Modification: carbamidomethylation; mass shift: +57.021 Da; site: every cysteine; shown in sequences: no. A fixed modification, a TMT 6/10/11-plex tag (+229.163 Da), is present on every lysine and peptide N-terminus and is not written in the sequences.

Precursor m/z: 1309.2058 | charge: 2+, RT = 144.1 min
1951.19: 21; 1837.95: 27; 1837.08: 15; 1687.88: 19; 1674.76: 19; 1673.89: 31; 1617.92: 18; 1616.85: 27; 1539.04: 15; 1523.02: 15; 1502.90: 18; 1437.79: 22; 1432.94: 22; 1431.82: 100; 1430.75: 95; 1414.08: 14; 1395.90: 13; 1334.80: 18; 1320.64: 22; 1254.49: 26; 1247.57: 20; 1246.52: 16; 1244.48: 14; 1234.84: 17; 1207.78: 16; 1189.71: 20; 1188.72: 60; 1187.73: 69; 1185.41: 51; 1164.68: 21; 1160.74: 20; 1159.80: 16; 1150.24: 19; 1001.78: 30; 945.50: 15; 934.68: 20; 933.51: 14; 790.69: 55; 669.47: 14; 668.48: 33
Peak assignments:
ion	m/z
y5	933.51
y8 +ATE	1234.84
y10 +PV	1430.75
y11 +W	1616.85
y12 +G	1673.89
y13 +Y	1837.08
b4	668.48
b7 +IYG	1001.78
b8 +W	1187.73
a8	1159.80
b4 M+1	669.47
b8 M+1	1188.72
y10 M+1	1431.82
y11 M+1	1617.92
y12 M+1	1674.76
Candidate: LLPDIYGWPVATENWEQK (prob. 0.90)
Modifications: only the fixed ones | Formula: C118[13C]8H187N25[15N]2O33 | Calculated mass: 2616.3994 Da | Precursor mass error: -0.9 ppm | Explained intensity: 51% | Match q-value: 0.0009 | Protein match: Neprilysin (MME, P08473) | Precursor neutral mass: 2616.397 Da

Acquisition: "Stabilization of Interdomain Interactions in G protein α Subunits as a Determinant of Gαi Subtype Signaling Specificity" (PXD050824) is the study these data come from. The sample analysed here came from Homo sapiens. The peptides result from digestion with trypsin. MS/MS on Orbitrap Fusion, fragmentation by CID. Fragment masses are of low resolution, good to about 0.5 m/z.